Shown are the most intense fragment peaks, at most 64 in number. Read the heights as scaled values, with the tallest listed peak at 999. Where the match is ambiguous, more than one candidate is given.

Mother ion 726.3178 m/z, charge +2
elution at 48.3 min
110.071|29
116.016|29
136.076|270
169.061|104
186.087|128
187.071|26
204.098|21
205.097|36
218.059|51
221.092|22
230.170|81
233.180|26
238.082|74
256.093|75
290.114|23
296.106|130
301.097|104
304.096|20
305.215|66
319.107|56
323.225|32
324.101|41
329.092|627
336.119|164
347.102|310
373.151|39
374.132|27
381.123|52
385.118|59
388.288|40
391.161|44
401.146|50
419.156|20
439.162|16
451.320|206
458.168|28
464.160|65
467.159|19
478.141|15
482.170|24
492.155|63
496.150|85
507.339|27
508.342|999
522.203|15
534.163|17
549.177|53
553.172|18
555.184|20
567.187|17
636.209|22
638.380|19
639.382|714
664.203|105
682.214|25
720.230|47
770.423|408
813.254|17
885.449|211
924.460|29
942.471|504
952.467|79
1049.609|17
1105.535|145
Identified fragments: y1 +K(+304.21) (451.320) | y2 +G (508.342) | y3 +M (639.382) | y4 +M (770.423) | y5 +D (885.449) | y6 +G (942.471) | y7 +Y (1105.535) | b2 +EG (187.071) | b3 +C(+57.02) (347.102) | b5 +YG (567.187) | b6 +D (682.214) | b7 +M (813.254) | y6-H2O (924.460) | b2-H2O (169.061) | b3-H2O (329.092) | b4-H2O (492.155) | b5-H2O (549.177) | b6-H2O (664.203) | a3 (319.107) | internal-GC(+57.02) (218.059) | internal-YG (221.092) | internal-C(+57.02)Y-CO (296.106) | internal-GDM (304.096) | internal-C(+57.02)Y (324.101) | internal-YGD (336.119) | internal-GC(+57.02)Y (381.123) | internal-YGDM (467.159) | internal-C(+57.02)YGD (496.150) | imm. Y (136.076) | intact tag (305.215)
Possible sequences:
1. EGC(+57.02)YGDMMGK(+304.21), 99%
Explained intensity: 80%
Bonds covered: 8 of 9
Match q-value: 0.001
Protein: Versican core protein (Fragments) (Vcan, Q9ERB4)
Residues: 215-224
Taxon: Rattus norvegicus

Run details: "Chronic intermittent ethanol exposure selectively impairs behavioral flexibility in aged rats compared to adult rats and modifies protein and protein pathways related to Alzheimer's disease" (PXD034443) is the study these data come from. The sample material stems from Rattus norvegicus. Experimental condition: material: hippocampus; time: young adult (8 weeks old at start); tmt mix: ethanol gavage and water gavage rats; fraction: 12. Protease: trypsin. Run on Q Exactive HF.